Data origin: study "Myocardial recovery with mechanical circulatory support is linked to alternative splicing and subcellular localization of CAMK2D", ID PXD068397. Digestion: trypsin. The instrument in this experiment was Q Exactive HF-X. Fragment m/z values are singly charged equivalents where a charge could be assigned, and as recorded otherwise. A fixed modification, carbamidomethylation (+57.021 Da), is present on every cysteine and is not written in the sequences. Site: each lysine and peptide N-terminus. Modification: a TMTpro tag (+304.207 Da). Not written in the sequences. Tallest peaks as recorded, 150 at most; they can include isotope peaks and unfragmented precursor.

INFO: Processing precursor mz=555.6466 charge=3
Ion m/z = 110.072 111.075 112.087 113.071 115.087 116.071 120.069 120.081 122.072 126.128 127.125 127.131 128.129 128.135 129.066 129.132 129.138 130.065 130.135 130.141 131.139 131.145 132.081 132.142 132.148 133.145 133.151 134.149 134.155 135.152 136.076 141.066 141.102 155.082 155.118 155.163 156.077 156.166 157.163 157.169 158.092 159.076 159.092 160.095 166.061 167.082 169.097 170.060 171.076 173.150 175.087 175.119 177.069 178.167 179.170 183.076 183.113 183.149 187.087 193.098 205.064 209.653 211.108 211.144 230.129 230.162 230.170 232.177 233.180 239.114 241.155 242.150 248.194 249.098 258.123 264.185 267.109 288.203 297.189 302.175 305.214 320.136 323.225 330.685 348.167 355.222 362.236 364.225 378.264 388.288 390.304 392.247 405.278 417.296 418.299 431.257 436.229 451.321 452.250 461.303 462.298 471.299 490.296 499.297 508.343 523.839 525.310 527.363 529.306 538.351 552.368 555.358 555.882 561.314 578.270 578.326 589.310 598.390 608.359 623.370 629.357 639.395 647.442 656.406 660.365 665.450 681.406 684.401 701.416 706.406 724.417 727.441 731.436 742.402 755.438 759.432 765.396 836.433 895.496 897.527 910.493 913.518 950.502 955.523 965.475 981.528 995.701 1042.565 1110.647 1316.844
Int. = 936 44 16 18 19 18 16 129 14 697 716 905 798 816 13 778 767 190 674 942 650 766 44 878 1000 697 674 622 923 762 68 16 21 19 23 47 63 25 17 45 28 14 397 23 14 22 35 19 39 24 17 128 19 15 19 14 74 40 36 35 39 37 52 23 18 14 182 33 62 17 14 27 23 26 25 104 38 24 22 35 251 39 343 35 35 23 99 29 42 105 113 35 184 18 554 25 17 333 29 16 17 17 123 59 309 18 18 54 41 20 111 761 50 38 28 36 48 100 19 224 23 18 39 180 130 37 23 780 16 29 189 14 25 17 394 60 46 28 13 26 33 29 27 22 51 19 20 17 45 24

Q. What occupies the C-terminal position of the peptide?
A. Lysine (K).

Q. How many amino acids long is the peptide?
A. A total of 9 residues.

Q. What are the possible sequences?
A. IHEAWTDGK
How sure: firm, 99%

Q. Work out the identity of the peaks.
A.
y1	451.321
y2	508.343
y3	623.370
y4	724.417
y5	910.493
y6	981.528
b1	418.299
b3	684.401
b4	755.438
b6	1042.565
y4-H2O	706.406
a1	390.304
a2	527.363
a3	656.406
a4	727.441
internal AW-CO	230.129
internal HE-CO	239.114
internal HE-H2O	249.098
internal AW	258.123
internal HE	267.109
imm(H)	110.072
imm(W)	159.092
whole tag	305.214
tag reporter	126.128
tag reporter	127.125
tag reporter	127.131
tag reporter	128.129
tag reporter	128.135
tag reporter	129.132
tag reporter	129.138
tag reporter	130.135
tag reporter	130.141
tag reporter	131.139
tag reporter	131.145
tag reporter	132.142
tag reporter	132.148
tag reporter	133.145
tag reporter	133.151
tag reporter	134.149
tag reporter	134.155
tag reporter	135.152
imm(H) 13C	111.075
imm(W) 13C	160.095

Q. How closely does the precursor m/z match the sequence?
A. The theoretical m/z is 555.6466, which gives an error of 0.0 ppm.